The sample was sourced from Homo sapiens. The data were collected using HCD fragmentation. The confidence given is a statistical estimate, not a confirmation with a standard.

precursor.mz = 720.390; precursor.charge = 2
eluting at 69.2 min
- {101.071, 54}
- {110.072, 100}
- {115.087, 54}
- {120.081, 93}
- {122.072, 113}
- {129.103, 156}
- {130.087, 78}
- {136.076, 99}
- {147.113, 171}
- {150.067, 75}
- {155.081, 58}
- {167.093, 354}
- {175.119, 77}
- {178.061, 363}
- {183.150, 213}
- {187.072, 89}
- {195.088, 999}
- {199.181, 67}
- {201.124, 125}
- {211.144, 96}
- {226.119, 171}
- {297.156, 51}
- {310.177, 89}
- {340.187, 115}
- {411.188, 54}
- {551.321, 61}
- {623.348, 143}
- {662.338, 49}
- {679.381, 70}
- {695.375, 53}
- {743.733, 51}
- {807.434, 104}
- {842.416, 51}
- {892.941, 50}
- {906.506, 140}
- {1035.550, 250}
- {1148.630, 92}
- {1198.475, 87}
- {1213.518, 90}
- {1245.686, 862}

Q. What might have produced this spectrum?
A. GHPIEVQQTGFVK
Estimated probability: 99%
Alternatives: none

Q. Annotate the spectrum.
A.
147.113  y1
551.321  y5
679.381  y6
807.434  y7
906.506  y8
1035.550  y9
1148.630  y10
1245.686  y11
623.348  y11^2+
195.088  b2
129.103  y1-H2O
130.087  y1-NH3
167.093  a2
183.150  PI-CO internal
211.144  PI internal
340.187  PIE internal
695.375  PIEVQQ internal
101.071  imm(Q)
110.072  imm(H)
120.081  imm(F)

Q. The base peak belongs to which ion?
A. Assignment for m/z 195.088: b2, i.e. the first 2 residues (GH), charge 1+.

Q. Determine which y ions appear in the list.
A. y1, y5, y6, y7, y8, y9, y10 and y11.